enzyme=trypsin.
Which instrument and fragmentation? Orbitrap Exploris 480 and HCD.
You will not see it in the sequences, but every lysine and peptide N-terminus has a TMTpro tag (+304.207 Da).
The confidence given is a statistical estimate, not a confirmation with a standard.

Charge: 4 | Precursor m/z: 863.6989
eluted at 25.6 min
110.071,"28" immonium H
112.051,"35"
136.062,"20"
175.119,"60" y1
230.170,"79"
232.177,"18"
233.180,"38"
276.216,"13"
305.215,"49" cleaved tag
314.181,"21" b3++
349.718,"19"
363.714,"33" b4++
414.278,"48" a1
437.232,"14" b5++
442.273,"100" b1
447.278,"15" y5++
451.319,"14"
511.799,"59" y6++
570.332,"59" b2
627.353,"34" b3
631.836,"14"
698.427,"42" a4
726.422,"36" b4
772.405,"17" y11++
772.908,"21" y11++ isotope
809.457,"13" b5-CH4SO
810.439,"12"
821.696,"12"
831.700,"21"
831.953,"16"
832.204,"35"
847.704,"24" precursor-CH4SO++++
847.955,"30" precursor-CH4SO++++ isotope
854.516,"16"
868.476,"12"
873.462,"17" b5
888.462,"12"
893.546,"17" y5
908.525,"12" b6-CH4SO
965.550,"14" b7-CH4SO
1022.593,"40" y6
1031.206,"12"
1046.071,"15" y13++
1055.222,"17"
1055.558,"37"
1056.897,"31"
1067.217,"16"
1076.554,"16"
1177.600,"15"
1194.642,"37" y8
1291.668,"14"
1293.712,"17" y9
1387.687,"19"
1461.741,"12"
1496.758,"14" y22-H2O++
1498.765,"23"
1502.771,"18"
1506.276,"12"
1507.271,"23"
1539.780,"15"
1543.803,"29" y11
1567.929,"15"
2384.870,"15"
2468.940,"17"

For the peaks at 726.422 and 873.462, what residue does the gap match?
Measured gap 147.040 versus residue mass 147.035: a match to methionine (M) with oxidation.

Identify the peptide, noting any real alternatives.
1. HQGVM[+15.9949]VGM[+15.9949]GQKDSYVGDEAQSKR | 0.99

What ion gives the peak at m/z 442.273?
m/z 442.273 is due to b1, that is, the first residue (H), charge 1+.

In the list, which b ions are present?
b1, b2, b3, b4 and b5.